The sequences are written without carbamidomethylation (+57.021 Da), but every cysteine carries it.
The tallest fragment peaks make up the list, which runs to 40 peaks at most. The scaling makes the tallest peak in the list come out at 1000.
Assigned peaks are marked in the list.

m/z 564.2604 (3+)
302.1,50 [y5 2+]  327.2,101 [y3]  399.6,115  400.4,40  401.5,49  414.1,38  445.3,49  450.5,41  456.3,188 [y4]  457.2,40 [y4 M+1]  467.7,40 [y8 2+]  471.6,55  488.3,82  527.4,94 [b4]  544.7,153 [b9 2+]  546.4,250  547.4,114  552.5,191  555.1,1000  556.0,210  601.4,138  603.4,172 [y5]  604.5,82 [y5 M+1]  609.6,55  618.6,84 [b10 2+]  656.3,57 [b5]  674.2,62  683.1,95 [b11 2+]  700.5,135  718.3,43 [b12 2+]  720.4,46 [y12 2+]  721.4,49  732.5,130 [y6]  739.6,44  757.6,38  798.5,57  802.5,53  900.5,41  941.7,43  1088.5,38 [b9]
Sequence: DK[Label:13C(6)15N(2)]FQETSDEFEAAR[Label:13C(6)15N(4)], 99%
PTMs: a heavy SILAC label on K2 and a heavy SILAC label on R14
Molecular formula: C59[13C]12H105N13[15N]6O28
Calculated monoisotopic mass: 1689.7601 Da
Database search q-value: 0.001
Source protein: Structural maintenance of chromosomes protein 1A (SMC1A, Q14683)
Protein positions: 1036-1049
Species: Homo sapiens

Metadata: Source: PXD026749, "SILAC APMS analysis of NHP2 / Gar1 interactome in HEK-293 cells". Species sampled: Homo sapiens. Recorded for this sample: strain: HEK293 Flp-In T-REx; material: GFP-Trap immunoprecipitate from whole-cell extract; treatment: doxycycline induction of GFP-tagged bait; time: 3 h induction; extract: SDS-PAGE gel slices, in-gel trypsin digest; mixed silac conditions: parental control cells (light), GFP-NHP2 (medium), GFP-GAR1 (heavy). Peptides were produced with trypsin as the protease. Spectrometer: LTQ Orbitrap Elite. Expect fragment mass errors of up to 0.5 m/z.